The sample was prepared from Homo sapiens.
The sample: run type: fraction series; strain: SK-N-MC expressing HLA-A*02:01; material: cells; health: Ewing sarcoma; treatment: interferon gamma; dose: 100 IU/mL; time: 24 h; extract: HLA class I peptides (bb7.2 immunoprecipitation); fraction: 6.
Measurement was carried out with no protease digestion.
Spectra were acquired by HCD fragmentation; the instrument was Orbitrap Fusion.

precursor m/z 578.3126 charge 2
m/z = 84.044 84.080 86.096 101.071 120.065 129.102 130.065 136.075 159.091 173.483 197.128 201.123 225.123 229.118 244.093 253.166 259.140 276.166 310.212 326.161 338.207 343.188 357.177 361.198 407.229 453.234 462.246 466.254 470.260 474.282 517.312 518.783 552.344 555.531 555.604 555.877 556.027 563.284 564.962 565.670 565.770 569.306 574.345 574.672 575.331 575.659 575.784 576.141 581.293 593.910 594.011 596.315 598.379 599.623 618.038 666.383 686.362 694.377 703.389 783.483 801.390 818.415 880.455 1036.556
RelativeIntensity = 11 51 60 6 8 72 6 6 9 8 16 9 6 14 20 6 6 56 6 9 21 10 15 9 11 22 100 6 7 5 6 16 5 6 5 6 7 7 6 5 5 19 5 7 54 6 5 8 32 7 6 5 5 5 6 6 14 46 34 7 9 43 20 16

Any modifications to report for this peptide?
Yes - cyclisation to pyroglutamate on the N-terminus.

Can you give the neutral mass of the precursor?
Applying (m/z − 1.00728) × 2 yields 1154.611 Da.

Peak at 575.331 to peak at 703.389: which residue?
The spacing comes out at 128.058. That corresponds to glutamine (Q), residue mass 128.059.

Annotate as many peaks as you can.
m/z 120.07: y1
m/z 276.17: y2
m/z 462.25: y3
m/z 575.33: y4
m/z 703.39: y5
m/z 818.42: y6
m/z 466.25: y7^2
m/z 225.12: b2
m/z 338.21: b3
m/z 453.23: b4
m/z 581.29: b5
m/z 694.38: b6
m/z 880.46: b7
m/z 1036.56: b8
m/z 518.78: b8^2
m/z 259.14: y2-17
m/z 686.36: y5-17
m/z 343.19: y5-18^2
m/z 801.39: y6-17
m/z 563.28: b5-18
m/z 84.04: a1
m/z 197.13: a2
m/z 310.21: a3
m/z 666.38: a6
m/z 569.31: precursor-18^2
m/z 201.12: int LD-28
m/z 229.12: int LD
m/z 244.09: int DQ
m/z 357.18: int LDQ
m/z 470.26: int LLDQ
m/z 86.10: Imm-L/I
m/z 101.07: Imm-Q
m/z 159.09: Imm-W

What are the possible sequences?
1) [Gln->pyro-Glu]-QLLDQIWRT (99%)

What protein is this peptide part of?
Cleavage and polyadenylation specificity factor subunit 2 (CPSF2, Q9P2I0), residues 248 to 256.

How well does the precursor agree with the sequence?
The expected m/z is 578.3115, making the error +1.9 ppm.